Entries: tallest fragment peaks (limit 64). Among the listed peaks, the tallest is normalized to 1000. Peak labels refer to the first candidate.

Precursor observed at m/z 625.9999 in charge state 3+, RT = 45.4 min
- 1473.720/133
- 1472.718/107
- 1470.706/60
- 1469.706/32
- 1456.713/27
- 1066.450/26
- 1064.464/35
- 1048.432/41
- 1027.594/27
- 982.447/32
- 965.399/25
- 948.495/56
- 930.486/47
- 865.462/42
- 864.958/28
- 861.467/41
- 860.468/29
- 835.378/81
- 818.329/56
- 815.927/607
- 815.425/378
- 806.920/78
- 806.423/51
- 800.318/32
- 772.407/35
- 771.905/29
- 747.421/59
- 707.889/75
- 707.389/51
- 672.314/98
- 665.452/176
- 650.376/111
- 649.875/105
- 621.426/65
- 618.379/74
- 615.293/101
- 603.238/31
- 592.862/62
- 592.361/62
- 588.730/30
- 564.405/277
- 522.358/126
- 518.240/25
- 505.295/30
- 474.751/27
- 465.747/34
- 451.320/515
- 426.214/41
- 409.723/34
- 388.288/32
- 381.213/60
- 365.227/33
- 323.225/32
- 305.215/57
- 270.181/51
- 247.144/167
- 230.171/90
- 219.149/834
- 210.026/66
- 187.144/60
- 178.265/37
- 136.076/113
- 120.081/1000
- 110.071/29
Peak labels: 451.320 is y1 +K(tmtpro) | 564.405 is y2 +L | 665.452 is y3 +T | 592.361 is y7²⁺ | 649.875 is y8²⁺ +D | 707.389 is y9²⁺ +D | 771.905 is y10²⁺ +E | 815.425 is y11²⁺ +S | 864.958 is y12²⁺ +V | 247.144 is b2 +FV | 1064.464 is b9 | 806.423 is y11-H2O²⁺ | 219.149 is a2 | 120.081 is F immonium | 305.215 is whole tag | 592.862 is y7²⁺ iso1 | 650.376 is y8²⁺ iso1 | 707.889 is y9²⁺ iso1 | 772.407 is y10²⁺ iso1 | 806.920 is y11-H2O²⁺ iso1 | 815.927 is y11²⁺ iso1 | 865.462 is y12²⁺ iso1
Sequence: FVSEDDRNTFTLK(tmtpro)
Estimated confidence: near certain
Other candidates: none in contention
Cleavages seen: 10 of 12; Protein: Heat shock 70 kDa protein 4 (Hspa4, Q61316); Residues: 640-652; Species: Mus musculus; Order taken from the database: R7-T9

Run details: Species of origin: Mus musculus. Cleaved with trypsin. Instrument: Orbitrap Fusion Lumos, HCD.